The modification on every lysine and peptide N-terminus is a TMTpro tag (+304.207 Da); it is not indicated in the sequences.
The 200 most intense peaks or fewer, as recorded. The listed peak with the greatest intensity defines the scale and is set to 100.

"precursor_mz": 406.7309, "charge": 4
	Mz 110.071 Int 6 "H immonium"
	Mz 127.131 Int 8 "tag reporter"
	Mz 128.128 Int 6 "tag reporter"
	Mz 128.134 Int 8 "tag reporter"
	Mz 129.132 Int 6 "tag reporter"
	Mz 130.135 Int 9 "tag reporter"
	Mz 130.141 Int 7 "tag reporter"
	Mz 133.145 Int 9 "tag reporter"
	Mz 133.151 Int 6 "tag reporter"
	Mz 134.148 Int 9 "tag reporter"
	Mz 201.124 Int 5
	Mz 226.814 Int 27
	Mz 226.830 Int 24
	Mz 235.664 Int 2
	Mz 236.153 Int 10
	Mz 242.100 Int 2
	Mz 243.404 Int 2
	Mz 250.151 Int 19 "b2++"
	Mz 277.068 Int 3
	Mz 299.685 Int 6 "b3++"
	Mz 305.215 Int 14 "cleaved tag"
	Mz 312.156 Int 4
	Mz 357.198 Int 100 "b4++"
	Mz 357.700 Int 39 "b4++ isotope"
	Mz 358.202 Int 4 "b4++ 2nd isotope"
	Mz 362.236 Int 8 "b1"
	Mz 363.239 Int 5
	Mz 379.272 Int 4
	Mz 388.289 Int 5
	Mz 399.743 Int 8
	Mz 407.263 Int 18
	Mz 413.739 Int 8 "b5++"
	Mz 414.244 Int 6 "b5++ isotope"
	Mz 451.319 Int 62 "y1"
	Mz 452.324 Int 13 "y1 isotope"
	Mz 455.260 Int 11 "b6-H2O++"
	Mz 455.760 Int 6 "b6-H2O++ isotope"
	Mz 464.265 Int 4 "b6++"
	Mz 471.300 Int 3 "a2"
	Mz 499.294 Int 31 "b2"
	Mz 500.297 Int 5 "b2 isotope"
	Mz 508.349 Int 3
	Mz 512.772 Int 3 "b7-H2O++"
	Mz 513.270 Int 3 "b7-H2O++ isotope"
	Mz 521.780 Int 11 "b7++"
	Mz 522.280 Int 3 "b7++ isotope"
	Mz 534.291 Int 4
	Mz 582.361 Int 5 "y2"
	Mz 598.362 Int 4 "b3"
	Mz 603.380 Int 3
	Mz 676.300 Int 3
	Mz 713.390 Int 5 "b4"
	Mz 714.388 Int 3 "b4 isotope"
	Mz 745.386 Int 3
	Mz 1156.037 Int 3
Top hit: GHVDLTDMK, almost certain, 99%
PTMs: only the fixed ones
Protein: Elongation factor G 2 (fusA2, Q6MP77)
Measured neutral mass: 1622.894 Da
Order not fixed by the main ion series: none

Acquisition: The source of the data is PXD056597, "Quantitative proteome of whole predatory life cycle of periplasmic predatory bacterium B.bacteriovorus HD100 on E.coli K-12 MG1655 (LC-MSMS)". The origin of the sample is Bdellovibrio bacteriovorus HD100. Digest: trypsin. These spectra were measured on Orbitrap Fusion Lumos.